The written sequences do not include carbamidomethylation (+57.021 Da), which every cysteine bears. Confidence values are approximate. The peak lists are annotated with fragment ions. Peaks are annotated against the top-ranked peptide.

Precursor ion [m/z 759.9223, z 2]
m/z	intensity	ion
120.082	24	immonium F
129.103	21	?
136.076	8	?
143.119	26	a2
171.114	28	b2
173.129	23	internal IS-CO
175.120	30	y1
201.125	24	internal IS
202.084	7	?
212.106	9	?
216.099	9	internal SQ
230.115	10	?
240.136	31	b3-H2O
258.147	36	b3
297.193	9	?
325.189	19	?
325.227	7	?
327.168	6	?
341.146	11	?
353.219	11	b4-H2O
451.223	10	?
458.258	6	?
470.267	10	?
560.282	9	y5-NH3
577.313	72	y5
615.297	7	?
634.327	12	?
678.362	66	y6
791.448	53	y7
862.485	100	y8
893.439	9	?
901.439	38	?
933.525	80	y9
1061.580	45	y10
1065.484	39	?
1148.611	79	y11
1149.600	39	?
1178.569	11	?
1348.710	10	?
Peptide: GISLSQAALTPTGFR
Match confidence: 0.99
Molecular formula: C67H111N19O21
Explained intensity: 71%
Cleavages seen: 10 of 14
Measured neutral mass: 1517.830 Da
Order not shown by the fragments: G1-I2, P11-F14

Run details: Species: Arabidopsis thaliana. Enzyme: trypsin. Spectra were acquired on Q Exactive.